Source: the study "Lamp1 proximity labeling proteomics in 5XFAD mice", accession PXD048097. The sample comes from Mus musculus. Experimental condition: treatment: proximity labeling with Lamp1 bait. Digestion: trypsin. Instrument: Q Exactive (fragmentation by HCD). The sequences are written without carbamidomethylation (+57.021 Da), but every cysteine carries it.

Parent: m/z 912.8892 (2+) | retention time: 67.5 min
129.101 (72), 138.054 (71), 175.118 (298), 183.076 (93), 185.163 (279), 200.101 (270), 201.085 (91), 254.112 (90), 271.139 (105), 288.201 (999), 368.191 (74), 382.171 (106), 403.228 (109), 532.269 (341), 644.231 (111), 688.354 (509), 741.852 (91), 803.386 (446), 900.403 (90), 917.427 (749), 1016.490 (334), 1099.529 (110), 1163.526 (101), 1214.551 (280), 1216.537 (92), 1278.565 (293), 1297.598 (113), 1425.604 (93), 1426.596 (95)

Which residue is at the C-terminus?
R (arginine).

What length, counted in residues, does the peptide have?
Length: 16 residues.

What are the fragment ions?
y1 +R: 175.12
y2 +L: 288.20
y3 +D: 403.23
y4 +E: 532.27
y6 +GV: 688.35
y7 +D: 803.39
y8 +N: 917.43
y9 +V: 1016.49
y10 +M[+15.9949]: 1163.53
y11 +D: 1278.57
y12 +M[+15.9949]: 1425.60
b2 +EA: 201.09
y8-NH3: 900.40
y10-CH4SO: 1099.53
y11-CH4SO: 1214.55
b2-H2O: 183.08
b3-H2O: 254.11
b4-H2O: 382.17
b6-H2O: 644.23
internal AQ: 200.10
internal AAQ: 271.14
y12 13C: 1426.60

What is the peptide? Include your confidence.
EAAQM[+15.9949]DM[+15.9949]VNDGVEDLR
Chance of being right: 99%

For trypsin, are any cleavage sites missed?
No missed cleavages.